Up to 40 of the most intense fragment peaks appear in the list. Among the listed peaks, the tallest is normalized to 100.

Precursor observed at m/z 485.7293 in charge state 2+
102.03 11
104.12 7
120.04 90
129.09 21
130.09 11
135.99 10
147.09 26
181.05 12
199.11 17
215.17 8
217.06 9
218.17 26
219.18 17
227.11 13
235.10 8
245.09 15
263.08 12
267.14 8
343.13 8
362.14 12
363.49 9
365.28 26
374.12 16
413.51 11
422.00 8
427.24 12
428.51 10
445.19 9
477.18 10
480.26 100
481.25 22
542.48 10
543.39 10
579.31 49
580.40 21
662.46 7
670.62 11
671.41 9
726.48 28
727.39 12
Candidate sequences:
* EDFVDFAK (99%)
Elemental formula: C45H63N9O15 | Theoretical neutral mass: 969.4444 Da | Mass error: -0.3 ppm | Intensity explained: 66% | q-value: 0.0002 | Protein match: Metal dependent phosphohydrolase (Ccel_0497, B8I6I7) | Taxon: Ruminiclostridium cellulolyticum | Order taken from the database: E1-D2
Explained peaks: 102.03 [a1]; 120.04 [F immonium]; 129.09 [y1-H2O]; 147.09 [y1]; 217.06 [a2]; 218.17 [y2]; 227.11 [b2-H2O]; 245.09 [b2]; 365.28 [y3]; 374.12 [b3-H2O]; 480.26 [y4]; 481.25 [y4 isotope]; 579.31 [y5]; 580.40 [y5 isotope]; 726.48 [y6]; 727.39 [y6 isotope]

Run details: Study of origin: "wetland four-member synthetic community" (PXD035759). Sample details: organism: Ruminiclostridium cellulolyticum + Desulfovibrio vulgaris + Methanospirillum hungatei + Methanosaeta concilii; strain: H10 + Hildenborough + JF-1 + GP6; material: cells (quad-culture cell pellet); medium: modified VM medium with 10 g/L cellulose. Proteins were subjected to digestion with trypsin. Peptides were fragmented with HCD and the spectra were recorded on LTQ Orbitrap Elite. MS2 resolution: low (0.5 m/z tolerance).